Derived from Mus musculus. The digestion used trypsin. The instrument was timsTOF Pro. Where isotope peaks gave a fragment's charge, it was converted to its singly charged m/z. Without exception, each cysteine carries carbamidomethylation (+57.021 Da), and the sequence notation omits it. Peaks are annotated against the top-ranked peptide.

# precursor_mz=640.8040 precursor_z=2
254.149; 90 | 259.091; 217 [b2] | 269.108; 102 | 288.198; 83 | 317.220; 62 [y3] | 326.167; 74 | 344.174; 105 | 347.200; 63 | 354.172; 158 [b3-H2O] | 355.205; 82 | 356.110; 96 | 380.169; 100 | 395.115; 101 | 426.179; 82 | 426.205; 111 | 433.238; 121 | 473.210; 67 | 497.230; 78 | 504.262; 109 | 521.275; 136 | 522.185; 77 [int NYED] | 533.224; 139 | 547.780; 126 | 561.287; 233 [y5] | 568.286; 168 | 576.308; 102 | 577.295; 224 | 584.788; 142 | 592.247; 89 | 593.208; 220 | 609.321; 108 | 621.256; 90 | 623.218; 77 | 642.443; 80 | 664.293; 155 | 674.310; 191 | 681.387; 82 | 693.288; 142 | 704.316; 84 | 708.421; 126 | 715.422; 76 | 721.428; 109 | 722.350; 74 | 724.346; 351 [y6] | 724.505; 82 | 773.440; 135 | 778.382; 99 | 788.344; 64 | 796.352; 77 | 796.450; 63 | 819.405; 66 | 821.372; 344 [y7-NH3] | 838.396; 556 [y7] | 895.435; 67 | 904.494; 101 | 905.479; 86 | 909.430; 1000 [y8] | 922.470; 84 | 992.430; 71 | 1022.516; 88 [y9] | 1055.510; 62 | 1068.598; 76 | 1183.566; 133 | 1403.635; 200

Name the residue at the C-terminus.
It is lysine (K).

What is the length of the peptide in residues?
Its length is 11 residues.

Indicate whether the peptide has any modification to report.
No reportable modification.

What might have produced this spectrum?
EEIANYEDVAK (secure, 99%)

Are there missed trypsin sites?
No, none.

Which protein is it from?
Carboxypeptidase Q (Cpq, Q9WVJ3), residues 36 to 46.

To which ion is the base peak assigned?
The peak at m/z 909.430 comes from y8, that is, the last 8 residues (ANYEDVAK), charge 1+.